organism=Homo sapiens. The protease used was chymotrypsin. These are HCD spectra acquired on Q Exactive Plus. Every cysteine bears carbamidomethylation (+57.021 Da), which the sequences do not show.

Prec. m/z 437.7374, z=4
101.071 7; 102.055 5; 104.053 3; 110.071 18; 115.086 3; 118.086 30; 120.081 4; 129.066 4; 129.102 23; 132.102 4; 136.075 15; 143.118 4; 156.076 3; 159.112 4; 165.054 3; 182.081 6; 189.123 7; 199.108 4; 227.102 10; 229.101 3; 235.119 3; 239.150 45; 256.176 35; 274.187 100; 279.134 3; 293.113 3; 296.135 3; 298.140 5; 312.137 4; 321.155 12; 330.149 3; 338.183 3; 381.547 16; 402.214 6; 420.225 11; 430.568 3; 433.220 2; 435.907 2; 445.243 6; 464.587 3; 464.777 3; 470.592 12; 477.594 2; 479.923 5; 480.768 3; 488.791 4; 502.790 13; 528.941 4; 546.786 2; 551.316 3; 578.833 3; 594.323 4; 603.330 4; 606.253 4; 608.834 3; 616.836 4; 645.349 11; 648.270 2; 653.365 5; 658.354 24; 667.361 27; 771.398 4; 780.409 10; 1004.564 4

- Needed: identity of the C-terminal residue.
  V = valine.

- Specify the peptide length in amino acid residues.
  Length: 16 residues.

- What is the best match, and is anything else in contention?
  GAIVRQKNHPMTPEAV [near certain]

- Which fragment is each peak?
  118.086	y1
667.361	b12^2
658.354	b12-18^2
110.071	immonium H
502.790	b9^2
780.409	b14^2
189.123	y2
101.071	a2
445.243	b12^3
102.055	immonium E
298.140	int PEA
616.836	b11^2
312.137	int PMT-18
771.398	b14-18^2
129.066	b2
551.316	b10^2
330.149	int PMT
104.053	immonium M
477.594	b13^3

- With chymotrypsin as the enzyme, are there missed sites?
  No.

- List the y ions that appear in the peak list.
  y1 and y2.

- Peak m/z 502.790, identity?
  The peak at m/z 502.790 is b9^2: the first 9 residues (GAIVRQKNH), charge 2+.

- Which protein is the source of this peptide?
  Peroxisomal multifunctional enzyme type 2 (HSD17B4, P51659), residues 254 to 269.